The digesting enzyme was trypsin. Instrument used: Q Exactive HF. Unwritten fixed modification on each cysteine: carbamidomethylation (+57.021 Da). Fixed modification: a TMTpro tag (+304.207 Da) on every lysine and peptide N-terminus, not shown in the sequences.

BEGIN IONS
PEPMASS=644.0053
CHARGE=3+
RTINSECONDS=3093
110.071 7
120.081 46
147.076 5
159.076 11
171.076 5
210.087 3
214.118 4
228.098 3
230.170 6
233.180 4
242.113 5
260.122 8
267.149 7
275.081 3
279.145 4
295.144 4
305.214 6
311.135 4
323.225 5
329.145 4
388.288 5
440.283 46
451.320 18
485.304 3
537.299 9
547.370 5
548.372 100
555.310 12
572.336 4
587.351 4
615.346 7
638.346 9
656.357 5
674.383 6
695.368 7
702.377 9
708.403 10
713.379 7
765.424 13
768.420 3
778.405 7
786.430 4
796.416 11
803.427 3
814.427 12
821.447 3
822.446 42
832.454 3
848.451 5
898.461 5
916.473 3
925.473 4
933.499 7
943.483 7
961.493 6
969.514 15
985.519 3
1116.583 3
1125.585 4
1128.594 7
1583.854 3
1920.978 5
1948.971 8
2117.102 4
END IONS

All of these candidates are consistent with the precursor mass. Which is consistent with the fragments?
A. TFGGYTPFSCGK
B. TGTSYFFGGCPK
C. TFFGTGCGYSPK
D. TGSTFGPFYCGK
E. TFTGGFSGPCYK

Answer B: TGTSYFFGGCPK.

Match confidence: firm
Peaks accounted for:
m/z 120.08: imm. F
m/z 159.08: int GT
m/z 267.15: int FF-CO
m/z 275.08: int GGC
m/z 295.14: int FF
m/z 305.21: tag ion
m/z 451.32: y1
m/z 548.37: y2
m/z 708.40: y3
m/z 765.42: y4
m/z 786.43: a5
m/z 796.42: b5-H2O
m/z 814.43: b5
m/z 822.45: y5
m/z 933.50: a6
m/z 943.48: b6-H2O
m/z 961.49: b6
m/z 969.51: y6
m/z 1116.58: y7